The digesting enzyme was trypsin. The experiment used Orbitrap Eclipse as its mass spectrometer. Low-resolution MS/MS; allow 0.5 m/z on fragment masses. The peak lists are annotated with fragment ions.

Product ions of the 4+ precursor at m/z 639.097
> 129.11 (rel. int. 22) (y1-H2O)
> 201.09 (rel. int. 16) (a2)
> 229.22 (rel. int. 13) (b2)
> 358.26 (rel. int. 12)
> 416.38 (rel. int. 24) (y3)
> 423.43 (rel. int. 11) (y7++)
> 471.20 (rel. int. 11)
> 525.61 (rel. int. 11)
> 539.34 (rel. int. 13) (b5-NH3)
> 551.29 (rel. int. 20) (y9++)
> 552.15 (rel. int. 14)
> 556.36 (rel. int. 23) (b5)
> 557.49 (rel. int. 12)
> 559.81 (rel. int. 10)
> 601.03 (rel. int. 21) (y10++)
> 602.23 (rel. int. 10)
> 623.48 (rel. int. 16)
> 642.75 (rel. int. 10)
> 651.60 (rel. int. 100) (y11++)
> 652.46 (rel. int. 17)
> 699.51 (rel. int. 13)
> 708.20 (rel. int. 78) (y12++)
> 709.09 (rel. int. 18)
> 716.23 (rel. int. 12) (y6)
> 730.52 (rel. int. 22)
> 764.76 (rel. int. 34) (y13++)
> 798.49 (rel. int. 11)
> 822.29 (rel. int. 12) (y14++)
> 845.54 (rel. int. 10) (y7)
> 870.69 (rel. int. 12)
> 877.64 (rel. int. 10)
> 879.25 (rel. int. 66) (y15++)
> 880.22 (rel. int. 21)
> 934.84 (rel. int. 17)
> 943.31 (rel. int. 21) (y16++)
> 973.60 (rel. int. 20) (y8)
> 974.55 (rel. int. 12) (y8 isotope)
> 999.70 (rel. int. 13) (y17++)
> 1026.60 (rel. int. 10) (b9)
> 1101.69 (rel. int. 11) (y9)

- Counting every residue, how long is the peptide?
  Residues: 22.

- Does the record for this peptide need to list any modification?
  No, there is none to report.

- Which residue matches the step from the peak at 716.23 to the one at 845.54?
  The spacing of 129.31 matches glutamate (E), whose residue mass is 129.04.

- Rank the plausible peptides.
  LDQQALQNDLITVKQENADLRK
P(correct): 0.99